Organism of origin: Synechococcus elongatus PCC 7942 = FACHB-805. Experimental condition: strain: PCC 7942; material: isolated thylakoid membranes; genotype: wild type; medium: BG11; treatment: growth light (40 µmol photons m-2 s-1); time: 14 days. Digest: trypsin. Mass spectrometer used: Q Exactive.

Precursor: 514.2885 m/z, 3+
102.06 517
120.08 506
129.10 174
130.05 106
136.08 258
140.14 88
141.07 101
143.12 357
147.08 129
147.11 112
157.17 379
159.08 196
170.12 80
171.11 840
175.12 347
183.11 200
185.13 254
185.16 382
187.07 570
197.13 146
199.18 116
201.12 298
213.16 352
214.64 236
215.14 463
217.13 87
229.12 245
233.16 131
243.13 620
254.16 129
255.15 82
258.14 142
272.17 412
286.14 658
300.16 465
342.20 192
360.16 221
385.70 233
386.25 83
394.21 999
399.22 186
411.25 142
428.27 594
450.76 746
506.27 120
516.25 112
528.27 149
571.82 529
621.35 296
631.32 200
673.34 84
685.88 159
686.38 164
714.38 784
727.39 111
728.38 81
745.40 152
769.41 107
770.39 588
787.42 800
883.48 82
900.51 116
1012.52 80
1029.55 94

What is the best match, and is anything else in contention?
IGEVLEIPFDRPR 0.99

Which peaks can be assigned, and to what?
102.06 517 imm E
120.08 506 imm F
129.10 174 ?
130.05 106 ?
136.08 258 ?
140.14 88 ?
141.07 101 ?
143.12 357 a2
147.08 129 ?
147.11 112 ?
157.17 379 ?
159.08 196 int(GE-CO)
170.12 80 ?
171.11 840 b2
175.12 347 y1
183.11 200 ?
185.13 254 ?
185.16 382 int(VL-CO)
187.07 570 int(GE)
197.13 146 ?
199.18 116 ?
201.12 298 int(EV-CO)
213.16 352 int(VL)
214.64 236 y3 2+
215.14 463 int(LE-CO)
217.13 87 ?
229.12 245 int(EV)
233.16 131 ?
243.13 620 int(LE)
254.16 129 y2-H2O
255.15 82 y2-NH3
258.14 142 ?
272.17 412 y2
286.14 658 int(GEV)
300.16 465 b3
342.20 192 int(EVL)
360.16 221 int(PFD)
385.70 233 y6-NH3 2+
386.25 83 ?
394.21 999 y6 2+
399.22 186 b4
411.25 142 y3-NH3
428.27 594 y3
450.76 746 y7 2+
506.27 120 y8-H2O 2+
516.25 112 int(PFDR)
528.27 149 ?
571.82 529 y9 2+
621.35 296 y10 2+
631.32 200 ?
673.34 84 y5-NH3
685.88 159 y11 2+
686.38 164 y11 2+ 13C
714.38 784 y12 2+
727.39 111 ?
728.38 81 ?
745.40 152 ?
769.41 107 y6-H2O
770.39 588 y6-NH3
787.42 800 y6
883.48 82 y7-NH3
900.51 116 y7
1012.52 80 y8-NH3
1029.55 94 y8

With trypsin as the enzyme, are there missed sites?
No missed cleavages.

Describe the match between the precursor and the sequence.
Taking 514.2876 as the calculated m/z, the error equals +1.8 ppm.